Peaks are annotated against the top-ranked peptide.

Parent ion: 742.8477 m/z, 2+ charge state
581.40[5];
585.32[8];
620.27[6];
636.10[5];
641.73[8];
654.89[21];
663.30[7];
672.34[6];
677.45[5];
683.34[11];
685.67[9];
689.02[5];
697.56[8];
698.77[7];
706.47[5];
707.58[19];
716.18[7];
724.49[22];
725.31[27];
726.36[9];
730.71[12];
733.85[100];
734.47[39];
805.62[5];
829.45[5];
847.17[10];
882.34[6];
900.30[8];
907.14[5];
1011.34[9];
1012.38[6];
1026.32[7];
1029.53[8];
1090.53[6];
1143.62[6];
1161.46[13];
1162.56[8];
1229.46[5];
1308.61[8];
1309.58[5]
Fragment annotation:
900.30	y8
1029.53	y9
1229.46	y11
585.32	b6
847.17	b8
1090.53	b10
1161.46	b11
1308.61	b12
620.27	y6-H2O
882.34	y8-H2O
1011.34	y9-H2O
829.45	b8-H2O
1143.62	b11-H2O
672.34	a7
733.85	prec-H2O^2+
1162.56	b11 M+1
1309.58	b12 M+1
ID: ALASIEDFNEAFGT
Assignment confidence: secure, 99%
PTMs: none
Formula: C66H97N15O24
Precursor mass error: -1.5 ppm
Backbone bonds with an ion: 7 of 13
Organism: Escherichia coli
Residues whose order the peaks leave open: A1-A3, S4-I5, D7-F8, N9-E10, G13-T14

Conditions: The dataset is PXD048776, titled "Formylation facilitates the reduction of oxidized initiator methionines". Taxon: Escherichia coli. Sample conditions: method: C18 nanoLC, Orbitrap Fusion Lumos, positive mode, DDA CID. Proteolysis was carried out with trypsin. Fragmentation: CID. Fragments were measured at unit resolution, so match them within 0.5 m/z.